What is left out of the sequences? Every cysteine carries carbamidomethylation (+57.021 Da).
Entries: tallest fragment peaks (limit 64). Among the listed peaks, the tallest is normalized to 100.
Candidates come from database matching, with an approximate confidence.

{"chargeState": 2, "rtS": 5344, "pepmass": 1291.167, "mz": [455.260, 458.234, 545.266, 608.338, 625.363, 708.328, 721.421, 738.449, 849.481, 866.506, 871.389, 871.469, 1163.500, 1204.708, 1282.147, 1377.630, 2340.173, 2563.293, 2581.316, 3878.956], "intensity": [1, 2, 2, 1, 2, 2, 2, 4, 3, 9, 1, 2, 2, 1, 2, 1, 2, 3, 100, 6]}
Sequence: IQNVGLLQPAAVTLYEYYSPDAR
Confidence in the match: 50%
Close rivals: IQNVGLLQPAAVTIYEYYSPDAR - 50%
The sequence fits with Ile and with Leu.
Measured neutral mass: 2580.319 Da
Assignments under the best match: 455.26: b4 | 458.23: y4 | 545.27: y5 | 608.34: b6-NH3 | 625.36: b6 | 708.33: y6 | 721.42: b7-NH3 | 738.45: b7 | 849.48: b8-NH3 | 866.51: b8 | 871.39: y7 | 1163.50: y9 | 1204.71: b12 | 1282.15: p-H2O++ | 1377.63: y11 | 2340.17: y21 | 2581.32: p

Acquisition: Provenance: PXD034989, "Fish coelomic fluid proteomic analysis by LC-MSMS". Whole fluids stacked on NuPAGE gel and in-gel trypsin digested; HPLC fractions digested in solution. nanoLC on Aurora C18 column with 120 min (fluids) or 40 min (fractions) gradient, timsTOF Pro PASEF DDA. Cleavage enzyme: trypsin. Instrument used: timsTOF Pro.